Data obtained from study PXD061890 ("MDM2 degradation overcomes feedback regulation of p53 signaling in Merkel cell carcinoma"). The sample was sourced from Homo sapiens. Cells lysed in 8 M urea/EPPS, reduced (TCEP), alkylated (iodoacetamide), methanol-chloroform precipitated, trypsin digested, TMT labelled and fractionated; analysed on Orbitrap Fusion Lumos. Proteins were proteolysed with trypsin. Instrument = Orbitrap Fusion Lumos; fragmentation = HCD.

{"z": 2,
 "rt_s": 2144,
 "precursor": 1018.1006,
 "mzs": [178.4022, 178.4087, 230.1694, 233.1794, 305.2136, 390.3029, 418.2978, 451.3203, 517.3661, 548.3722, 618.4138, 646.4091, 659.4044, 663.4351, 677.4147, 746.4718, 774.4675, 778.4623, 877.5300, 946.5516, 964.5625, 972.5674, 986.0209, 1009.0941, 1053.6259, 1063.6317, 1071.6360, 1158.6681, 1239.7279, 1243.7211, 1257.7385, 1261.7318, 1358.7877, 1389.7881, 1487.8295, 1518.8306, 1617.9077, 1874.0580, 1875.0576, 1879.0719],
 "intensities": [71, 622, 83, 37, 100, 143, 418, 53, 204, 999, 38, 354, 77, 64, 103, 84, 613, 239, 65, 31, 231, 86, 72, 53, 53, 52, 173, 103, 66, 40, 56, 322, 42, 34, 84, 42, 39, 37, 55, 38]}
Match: [TMTpro]-IVEQPTVSVTEPK[TMTpro]
Confidence in the match: 99%
Alternative assignments: none
Modified residues: a TMTpro tag on the N-terminus and a TMTpro tag on K13
Precursor error: +0.4 ppm
Explained intensity: 82%
Cleavages seen: 11 of 12
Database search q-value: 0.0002
Fragment annotation:
- y1, 451.3203
- y2, 548.3722
- y3, 677.4147
- y4, 778.4623
- y5, 877.5300
- y6, 964.5625
- y7, 1063.6317
- y9, 1261.7318
- y10, 1389.7881
- y11, 1518.8306
- y12, 1617.9077
- b1, 418.2978
- b2, 517.3661
- b3, 646.4091
- b4, 774.4675
- b6, 972.5674
- b7, 1071.6360
- b8, 1158.6681
- b9, 1257.7385
- b10, 1358.7877
- b11, 1487.8295
- y3-18, 659.4044
- y6-18, 946.5516
- y9-18, 1243.7211
- b7-18, 1053.6259
- b9-18, 1239.7279
- a1, 390.3029
- a3, 618.4138
- a4, 746.4718
- prec-18(2+), 1009.0941
- intact tag, 305.2136